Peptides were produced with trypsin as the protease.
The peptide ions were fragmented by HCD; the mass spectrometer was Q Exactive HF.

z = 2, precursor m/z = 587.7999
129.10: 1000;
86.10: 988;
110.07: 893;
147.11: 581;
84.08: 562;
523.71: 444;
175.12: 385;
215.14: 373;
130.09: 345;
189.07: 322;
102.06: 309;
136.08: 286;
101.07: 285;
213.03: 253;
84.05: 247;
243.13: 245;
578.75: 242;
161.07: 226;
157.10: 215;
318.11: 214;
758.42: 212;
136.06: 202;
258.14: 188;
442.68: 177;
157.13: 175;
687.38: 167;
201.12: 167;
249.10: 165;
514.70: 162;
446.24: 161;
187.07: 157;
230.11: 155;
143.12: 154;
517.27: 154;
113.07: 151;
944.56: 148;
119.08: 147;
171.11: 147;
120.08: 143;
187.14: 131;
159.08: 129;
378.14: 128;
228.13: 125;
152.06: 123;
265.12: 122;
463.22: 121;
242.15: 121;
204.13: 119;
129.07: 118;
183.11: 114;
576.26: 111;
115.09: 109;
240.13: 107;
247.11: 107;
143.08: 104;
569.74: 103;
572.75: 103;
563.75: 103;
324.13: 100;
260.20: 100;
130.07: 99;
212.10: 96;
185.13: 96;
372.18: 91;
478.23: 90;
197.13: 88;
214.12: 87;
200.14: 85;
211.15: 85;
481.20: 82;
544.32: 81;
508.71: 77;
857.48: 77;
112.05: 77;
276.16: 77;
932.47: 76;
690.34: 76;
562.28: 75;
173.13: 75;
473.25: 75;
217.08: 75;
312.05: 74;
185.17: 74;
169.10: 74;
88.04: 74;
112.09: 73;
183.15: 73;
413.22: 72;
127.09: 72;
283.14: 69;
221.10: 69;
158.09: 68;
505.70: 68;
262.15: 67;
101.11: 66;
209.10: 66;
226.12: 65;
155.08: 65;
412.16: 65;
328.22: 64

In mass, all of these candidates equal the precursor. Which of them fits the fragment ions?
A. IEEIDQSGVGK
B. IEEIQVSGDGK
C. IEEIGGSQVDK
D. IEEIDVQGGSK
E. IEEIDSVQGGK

B (IEEIQVSGDGK). The b and y ion matches total 6 for A, 8 for B, 5 for C, 5 for D and 6 for E.

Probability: 98%
Fragment ions: 84.05 (imm E-H2O) | 84.08 (imm K-NH3) | 86.10 (imm L/I) | 88.04 (imm D) | 101.07 (imm Q) | 101.11 (imm K) | 102.06 (imm E) | 129.10 (y1-H2O) | 130.09 (y1-NH3) | 147.11 (y1) | 204.13 (y2) | 215.14 (a2) | 243.13 (b2) | 372.18 (b3) | 463.22 (y5) | 562.28 (y6) | 690.34 (y7) | 932.47 (y9)